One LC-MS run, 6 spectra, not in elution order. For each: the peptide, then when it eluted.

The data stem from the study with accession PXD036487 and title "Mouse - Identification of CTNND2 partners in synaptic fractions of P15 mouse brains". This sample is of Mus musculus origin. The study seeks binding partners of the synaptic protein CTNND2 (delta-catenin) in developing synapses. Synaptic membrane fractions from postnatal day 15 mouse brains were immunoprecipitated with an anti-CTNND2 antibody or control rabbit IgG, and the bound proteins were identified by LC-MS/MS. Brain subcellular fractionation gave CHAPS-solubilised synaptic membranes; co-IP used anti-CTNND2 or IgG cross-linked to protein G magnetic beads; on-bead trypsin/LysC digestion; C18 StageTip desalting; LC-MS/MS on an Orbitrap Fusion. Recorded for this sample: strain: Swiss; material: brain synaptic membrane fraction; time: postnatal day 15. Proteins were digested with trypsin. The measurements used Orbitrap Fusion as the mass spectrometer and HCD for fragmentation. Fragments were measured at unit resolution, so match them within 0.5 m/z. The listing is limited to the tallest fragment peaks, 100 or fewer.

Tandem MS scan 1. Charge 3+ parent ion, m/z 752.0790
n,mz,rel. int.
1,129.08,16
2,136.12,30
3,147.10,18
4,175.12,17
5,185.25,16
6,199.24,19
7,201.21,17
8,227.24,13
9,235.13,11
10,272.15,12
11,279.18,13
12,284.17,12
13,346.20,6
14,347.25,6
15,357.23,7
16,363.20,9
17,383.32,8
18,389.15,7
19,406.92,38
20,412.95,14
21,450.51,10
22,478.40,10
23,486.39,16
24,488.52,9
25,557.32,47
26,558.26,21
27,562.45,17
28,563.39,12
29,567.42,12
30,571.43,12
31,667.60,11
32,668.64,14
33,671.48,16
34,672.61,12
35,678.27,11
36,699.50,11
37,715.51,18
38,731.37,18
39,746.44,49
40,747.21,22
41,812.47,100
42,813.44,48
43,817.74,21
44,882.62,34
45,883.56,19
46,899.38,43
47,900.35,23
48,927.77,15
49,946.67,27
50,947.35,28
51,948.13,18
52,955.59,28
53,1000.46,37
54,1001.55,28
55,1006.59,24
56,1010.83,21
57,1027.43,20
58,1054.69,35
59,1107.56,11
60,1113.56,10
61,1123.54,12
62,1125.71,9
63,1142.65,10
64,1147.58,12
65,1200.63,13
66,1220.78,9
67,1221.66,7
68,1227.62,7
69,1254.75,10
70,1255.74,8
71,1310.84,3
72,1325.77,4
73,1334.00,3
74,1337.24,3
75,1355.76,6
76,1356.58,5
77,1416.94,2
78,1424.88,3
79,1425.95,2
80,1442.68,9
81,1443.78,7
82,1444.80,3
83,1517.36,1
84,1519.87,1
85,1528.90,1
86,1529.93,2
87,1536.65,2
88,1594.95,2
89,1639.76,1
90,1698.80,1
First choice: LRLAIQEMVSLTSPSAPPTSR [0.99]
Ions assigned:
175.12  y1
279.18  y5++
284.17  b5++
346.20  y3-NH3
363.20  y3
383.32  b3
406.92  y8++
412.95  b7++
450.51  y9++
478.40  b8++
557.32  y5
558.26  y5 isotope
562.45  b10-H2O++
567.42  b5
571.43  b10++
667.60  a6
678.27  b12++ or b6-NH3
715.51  y7
746.44  precursor-H2O+++
812.47  y8
813.44  y8 isotope
899.38  y9
900.35  y9 isotope
946.67  b18++
955.59  b8
1000.46  y10
1001.55  y10 isotope
1054.69  b9
1113.56  y11
1200.63  y12
1254.75  b11
1255.74  b11 isotope
1355.76  b12
1356.58  b12 isotope
1424.88  b13-H2O
1425.95  b13-H2O isotope
1442.68  b13
1443.78  b13 isotope
Elution time: 74.6 minutes

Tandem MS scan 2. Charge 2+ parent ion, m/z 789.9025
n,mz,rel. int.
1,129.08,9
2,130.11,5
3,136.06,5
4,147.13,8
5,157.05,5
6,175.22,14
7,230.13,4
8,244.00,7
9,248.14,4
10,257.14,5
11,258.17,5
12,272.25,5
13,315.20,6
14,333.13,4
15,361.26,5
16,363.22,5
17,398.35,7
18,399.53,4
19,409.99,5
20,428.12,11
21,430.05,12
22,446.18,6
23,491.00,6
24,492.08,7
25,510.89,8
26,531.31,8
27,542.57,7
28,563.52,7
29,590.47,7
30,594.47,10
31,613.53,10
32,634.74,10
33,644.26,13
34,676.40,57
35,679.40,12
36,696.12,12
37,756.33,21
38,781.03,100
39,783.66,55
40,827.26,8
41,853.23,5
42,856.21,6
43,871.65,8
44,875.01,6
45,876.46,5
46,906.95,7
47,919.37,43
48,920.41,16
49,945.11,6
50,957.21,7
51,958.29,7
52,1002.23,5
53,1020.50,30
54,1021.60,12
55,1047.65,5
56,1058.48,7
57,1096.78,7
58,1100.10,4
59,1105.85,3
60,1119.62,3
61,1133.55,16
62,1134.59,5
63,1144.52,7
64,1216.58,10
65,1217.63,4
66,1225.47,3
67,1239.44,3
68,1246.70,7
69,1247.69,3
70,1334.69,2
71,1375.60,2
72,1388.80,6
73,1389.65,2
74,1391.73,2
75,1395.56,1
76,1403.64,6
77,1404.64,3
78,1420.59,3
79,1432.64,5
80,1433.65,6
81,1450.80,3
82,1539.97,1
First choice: STGSLLTPSRSESEK [0.99]
Ions assigned:
129.08  y1-H2O
147.13  y1
315.20  b4-H2O
333.13  b4
363.22  y3
428.12  b5-H2O
446.18  b5
510.89  y9++
531.31  a6
696.12  y13++
781.03  precursor-H2O++
919.37  y8
920.41  y8 isotope
1020.50  y9
1021.60  y9 isotope
1133.55  y10
1134.59  y10 isotope
1216.58  b12
1217.63  b12 isotope
1246.70  y11
1247.69  y11 isotope
1432.64  b14
Elution time: 23.0 minutes

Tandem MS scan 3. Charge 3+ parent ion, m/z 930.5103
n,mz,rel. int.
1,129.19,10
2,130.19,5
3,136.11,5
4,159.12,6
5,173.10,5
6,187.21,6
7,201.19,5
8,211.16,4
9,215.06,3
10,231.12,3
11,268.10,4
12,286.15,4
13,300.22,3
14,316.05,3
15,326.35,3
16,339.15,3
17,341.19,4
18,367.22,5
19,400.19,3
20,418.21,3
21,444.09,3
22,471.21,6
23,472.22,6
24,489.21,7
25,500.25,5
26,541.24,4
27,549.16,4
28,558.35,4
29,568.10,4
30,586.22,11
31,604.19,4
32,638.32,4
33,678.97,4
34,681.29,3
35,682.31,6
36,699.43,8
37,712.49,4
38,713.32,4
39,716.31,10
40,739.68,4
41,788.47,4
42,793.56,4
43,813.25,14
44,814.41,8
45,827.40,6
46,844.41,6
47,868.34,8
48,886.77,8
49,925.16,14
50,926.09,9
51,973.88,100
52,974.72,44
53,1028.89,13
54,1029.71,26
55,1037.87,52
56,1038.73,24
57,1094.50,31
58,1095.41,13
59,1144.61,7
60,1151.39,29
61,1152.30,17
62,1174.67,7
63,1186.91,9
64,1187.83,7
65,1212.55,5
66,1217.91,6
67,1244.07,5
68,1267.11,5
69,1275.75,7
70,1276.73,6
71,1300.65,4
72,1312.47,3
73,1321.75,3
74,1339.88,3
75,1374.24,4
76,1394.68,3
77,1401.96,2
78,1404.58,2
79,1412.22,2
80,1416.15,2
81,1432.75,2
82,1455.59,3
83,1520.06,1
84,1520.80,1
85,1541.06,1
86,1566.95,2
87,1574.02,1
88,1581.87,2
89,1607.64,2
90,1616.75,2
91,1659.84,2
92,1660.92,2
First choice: SSENANIQPNPGLILRAEPTVTNILK [0.99]
Ions assigned:
129.19  y1-H2O
187.21  y3++
286.15  b3-H2O
400.19  b4-H2O
418.21  b4
472.22  b5-NH3
489.21  b5
586.22  b6-NH3
716.31  b7
788.47  y7
827.40  b8-NH3
844.41  b8
925.16  y17++
973.88  y18++
1028.89  y19-H2O++
1037.87  y19++
1094.50  y20++
1151.39  y21++
1186.91  y22++
Elution time: 82.0 minutes

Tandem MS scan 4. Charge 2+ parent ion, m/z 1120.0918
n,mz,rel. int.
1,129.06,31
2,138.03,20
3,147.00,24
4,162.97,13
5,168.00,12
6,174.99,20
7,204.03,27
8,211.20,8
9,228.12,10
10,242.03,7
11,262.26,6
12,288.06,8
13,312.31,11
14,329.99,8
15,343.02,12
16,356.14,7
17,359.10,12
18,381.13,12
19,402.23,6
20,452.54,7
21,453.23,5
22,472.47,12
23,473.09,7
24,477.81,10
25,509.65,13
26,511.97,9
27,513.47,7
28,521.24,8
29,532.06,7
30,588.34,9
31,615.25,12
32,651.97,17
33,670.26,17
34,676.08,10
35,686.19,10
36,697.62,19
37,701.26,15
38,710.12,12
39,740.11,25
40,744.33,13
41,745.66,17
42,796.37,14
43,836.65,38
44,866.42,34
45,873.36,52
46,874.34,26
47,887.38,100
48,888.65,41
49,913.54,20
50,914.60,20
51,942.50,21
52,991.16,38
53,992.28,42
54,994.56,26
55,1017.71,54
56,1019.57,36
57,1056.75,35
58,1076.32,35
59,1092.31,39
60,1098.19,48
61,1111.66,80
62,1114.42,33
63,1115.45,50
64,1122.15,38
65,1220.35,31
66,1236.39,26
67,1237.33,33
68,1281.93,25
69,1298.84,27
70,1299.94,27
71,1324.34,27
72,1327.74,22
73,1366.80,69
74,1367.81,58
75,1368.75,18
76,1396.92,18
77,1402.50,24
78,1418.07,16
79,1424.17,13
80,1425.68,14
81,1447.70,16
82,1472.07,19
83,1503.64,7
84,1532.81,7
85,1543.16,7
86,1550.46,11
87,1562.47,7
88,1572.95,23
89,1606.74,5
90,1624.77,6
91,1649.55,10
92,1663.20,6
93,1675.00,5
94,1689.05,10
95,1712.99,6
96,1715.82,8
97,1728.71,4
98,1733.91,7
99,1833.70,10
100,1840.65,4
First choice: KEAGTKEEPVAADVINPMALR [0.99]
Ions assigned:
174.99  y1
288.06  y2
312.31  b3-NH3
359.10  y3
473.09  y4-NH3
615.25  b6
701.26  y6
744.33  b7
796.37  y7-H2O
873.36  b8
874.34  b8 isotope
913.54  y8
942.50  a9
1366.80  y13
1367.81  y13 isotope
1425.68  b14
1606.74  y15-H2O
Elution time: 51.2 minutes

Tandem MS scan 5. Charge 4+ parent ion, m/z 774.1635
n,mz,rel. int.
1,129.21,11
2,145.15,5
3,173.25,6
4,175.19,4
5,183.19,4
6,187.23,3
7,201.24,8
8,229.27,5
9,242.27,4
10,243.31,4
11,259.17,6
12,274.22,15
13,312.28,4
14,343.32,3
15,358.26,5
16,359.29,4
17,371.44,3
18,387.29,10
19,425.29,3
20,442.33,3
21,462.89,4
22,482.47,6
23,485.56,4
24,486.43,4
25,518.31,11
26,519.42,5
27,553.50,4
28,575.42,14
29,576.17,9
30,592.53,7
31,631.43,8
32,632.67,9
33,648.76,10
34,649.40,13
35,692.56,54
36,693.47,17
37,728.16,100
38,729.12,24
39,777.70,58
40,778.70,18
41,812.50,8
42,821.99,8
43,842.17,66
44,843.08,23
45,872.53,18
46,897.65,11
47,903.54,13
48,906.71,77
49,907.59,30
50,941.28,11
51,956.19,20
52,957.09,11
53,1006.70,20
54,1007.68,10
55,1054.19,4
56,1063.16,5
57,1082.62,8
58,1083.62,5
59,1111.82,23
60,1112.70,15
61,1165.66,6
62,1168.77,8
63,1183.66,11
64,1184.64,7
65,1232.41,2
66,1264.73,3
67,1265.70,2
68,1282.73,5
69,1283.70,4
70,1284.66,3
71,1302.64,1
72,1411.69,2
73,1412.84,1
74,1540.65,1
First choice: SGELMIKLPLTVEEVASFGEGSRELFVR [0.99]
Ions assigned:
145.15  b2
175.19  y1
274.22  y2
387.29  b4
482.47  y8++
485.56  b9++
518.31  b5
519.42  b5 isotope
575.42  y10++
592.53  b11++
631.43  b6
692.56  y12++
728.16  y13++
777.70  y14++
821.99  y22+++
842.17  y15++
872.53  b8
903.54  y24+++
906.71  y16++ or y7
941.28  y25+++ or b26+++
956.19  y17++
1006.70  y18++
1054.19  y19-H2O++
1063.16  y19++
1082.62  b10
1083.62  b10 isotope
1111.82  y20++
1165.66  b11-H2O
1183.66  b11
1184.64  b11 isotope
1264.73  b12-H2O
1265.70  b12-H2O isotope
1282.73  b12
1283.70  b12 isotope
Elution time: 101.4 minutes

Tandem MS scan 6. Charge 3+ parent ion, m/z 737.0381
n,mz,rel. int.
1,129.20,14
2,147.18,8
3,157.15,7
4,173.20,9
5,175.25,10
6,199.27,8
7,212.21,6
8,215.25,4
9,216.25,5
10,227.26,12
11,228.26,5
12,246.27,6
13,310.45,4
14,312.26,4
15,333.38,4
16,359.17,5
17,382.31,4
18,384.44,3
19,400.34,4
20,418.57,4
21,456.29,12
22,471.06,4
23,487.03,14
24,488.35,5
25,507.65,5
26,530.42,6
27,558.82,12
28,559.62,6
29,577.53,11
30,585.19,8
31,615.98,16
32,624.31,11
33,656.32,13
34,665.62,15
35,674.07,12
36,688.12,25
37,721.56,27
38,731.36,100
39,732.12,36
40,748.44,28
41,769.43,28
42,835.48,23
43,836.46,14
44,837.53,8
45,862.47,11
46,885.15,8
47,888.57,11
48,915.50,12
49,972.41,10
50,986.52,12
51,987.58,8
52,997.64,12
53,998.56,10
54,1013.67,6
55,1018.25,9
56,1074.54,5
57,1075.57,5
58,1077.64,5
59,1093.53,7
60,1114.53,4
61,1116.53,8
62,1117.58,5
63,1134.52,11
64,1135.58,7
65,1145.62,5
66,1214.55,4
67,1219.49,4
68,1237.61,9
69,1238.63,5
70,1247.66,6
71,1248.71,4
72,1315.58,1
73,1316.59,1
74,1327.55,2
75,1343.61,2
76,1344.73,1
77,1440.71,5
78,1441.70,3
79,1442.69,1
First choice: RSPDEALPGGLGSHSPYALER [0.99]
Ions assigned:
129.20  a1
157.15  y1-H2O
175.25  y1
216.25  a2
400.34  y3-NH3
456.29  b4
487.03  y8++
488.35  y4
530.42  y9++
558.82  y10++
585.19  b5
656.32  b6
688.12  b14++
748.44  y6
769.43  b7
835.48  y7
836.46  y7 isotope
972.41  y8
1018.25  b20++ or y20-H2O++
1075.57  b11-H2O
1093.53  b11
1116.53  y10
1117.58  y10 isotope
1237.61  b13
1238.63  b13 isotope
1343.61  y13
1344.73  y13 isotope
1440.71  y14
1441.70  y14 isotope
Elution time: 45.9 minutes